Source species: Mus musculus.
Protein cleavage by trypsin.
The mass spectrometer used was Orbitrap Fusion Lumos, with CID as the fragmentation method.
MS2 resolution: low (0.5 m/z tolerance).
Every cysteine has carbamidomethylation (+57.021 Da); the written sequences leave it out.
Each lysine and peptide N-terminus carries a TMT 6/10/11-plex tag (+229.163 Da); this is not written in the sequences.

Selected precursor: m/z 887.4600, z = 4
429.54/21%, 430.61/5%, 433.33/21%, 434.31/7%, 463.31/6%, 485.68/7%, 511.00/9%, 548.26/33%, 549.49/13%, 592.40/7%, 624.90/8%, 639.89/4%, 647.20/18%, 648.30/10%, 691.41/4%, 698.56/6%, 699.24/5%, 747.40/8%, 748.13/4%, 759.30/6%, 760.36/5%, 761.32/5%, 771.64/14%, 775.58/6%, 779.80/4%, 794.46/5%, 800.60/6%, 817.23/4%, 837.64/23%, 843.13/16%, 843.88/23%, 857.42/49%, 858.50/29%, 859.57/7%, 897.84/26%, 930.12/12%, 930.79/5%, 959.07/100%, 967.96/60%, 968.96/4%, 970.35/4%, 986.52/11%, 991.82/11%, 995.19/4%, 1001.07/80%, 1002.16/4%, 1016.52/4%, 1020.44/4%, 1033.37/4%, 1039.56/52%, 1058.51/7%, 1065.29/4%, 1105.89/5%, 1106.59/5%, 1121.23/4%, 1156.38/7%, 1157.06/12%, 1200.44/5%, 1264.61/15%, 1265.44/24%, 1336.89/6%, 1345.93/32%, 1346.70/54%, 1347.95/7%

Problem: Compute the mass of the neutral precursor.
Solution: Neutral mass: 3545.811 Da; formula: (m/z − 1.00728) × 4.

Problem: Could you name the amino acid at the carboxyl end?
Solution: K = lysine.

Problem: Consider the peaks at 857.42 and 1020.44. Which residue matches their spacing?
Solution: Peak-to-peak difference 163.02; matches tyrosine (Y), residue mass 163.06.

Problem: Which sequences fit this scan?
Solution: {"GTHMENAYDFYKPNLASEYPLVDGK": "99%"}

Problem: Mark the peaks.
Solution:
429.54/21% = y6^2, 430.61/5% = unknown, 433.33/21% = y2, 434.31/7% = y2 M+1, 463.31/6% = unknown, 485.68/7% = b7^2, 511.00/9% = y7^2, 548.26/33% = y3, 549.49/13% = unknown, 592.40/7% = unknown, 624.90/8% = b9^2, 639.89/4% = unknown, 647.20/18% = y4, 648.30/10% = y4 M+1, 691.41/4% = unknown, 698.56/6% = unknown, 699.24/5% = unknown, 747.40/8% = unknown, 748.13/4% = unknown, 759.30/6% = unknown, 760.36/5% = unknown, 761.32/5% = unknown, 771.64/14% = unknown, 775.58/6% = unknown, 779.80/4% = b11^2, 794.46/5% = unknown, 800.60/6% = unknown, 817.23/4% = unknown, 837.64/23% = unknown, 843.13/16% = b18^3, 843.88/23% = unknown, 857.42/49% = y6, 858.50/29% = y6 M+1, 859.57/7% = unknown, 897.84/26% = unknown, 930.12/12% = b20^3, 930.79/5% = unknown, 959.07/100% = unknown, 967.96/60% = unknown, 968.96/4% = unknown, 970.35/4% = b7, 986.52/11% = y14-NH3^2 or y14-H2O^2, 991.82/11% = unknown, 995.19/4% = y14^2, 1001.07/80% = unknown, 1002.16/4% = unknown, 1016.52/4% = unknown, 1020.44/4% = y7, 1033.37/4% = unknown, 1039.56/52% = unknown, 1058.51/7% = unknown, 1065.29/4% = unknown, 1105.89/5% = unknown, 1106.59/5% = unknown, 1121.23/4% = unknown, 1156.38/7% = unknown, 1157.06/12% = unknown, 1200.44/5% = unknown, 1264.61/15% = b18^2, 1265.44/24% = unknown, 1336.89/6% = unknown, 1345.93/32% = b19^2, 1346.70/54% = unknown, 1347.95/7% = unknown